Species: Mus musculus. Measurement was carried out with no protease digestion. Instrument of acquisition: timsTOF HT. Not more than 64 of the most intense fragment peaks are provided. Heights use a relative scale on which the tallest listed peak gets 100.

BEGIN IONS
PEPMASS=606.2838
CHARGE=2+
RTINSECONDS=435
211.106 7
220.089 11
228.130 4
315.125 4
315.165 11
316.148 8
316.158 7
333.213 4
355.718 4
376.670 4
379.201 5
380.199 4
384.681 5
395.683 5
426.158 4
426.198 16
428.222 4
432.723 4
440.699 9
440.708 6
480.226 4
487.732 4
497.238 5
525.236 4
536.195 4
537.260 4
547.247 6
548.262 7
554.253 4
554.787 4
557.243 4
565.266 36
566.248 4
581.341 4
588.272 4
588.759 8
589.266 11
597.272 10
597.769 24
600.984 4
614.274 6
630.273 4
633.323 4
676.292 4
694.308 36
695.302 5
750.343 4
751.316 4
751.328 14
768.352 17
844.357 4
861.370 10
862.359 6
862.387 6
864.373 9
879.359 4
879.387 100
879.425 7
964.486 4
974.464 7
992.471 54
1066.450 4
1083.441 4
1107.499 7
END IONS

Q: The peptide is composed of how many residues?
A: 11 residues in total.

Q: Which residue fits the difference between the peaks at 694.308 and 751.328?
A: Subtraction gives 57.020, which matches the residue mass of glycine (G) (57.021).

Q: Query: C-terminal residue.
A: S (serine).

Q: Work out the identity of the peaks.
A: 879.39 = b8 | 992.47 = b9 | 694.31 = b6 | 565.27 = b5 | 597.77 = parent-NH3 2+ | 751.33 = b7 | 315.17 = y3-H2O | 220.09 = y2 | 597.27 = parent-H2O 2+ | 861.37 = b8-H2O | 316.15 = y3-NH3 | 974.46 = b9-H2O | 862.36 = b8-NH3 | 547.25 = b5-H2O | 379.20 = b3 | 487.73 = b9-H2O 2+ | 1066.45 = y10-NH3 | 1083.44 = y10 | 630.27 = y6-NH3 | 676.29 = b6-H2O

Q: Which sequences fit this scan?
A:
1. KSYGEEGQLNS (99%)

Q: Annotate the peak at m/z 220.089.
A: The annotation at m/z 220.089 is y2, which stands for the last 2 residues (NS), charge 1+.

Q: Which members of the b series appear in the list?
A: b3, b5, b6, b7, b8 and b9.

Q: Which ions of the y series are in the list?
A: y2 and y10.

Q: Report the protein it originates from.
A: Svs2 protein (Semg1, Q3B802), residues 219 to 229; number of other genes with the same peptide: 1.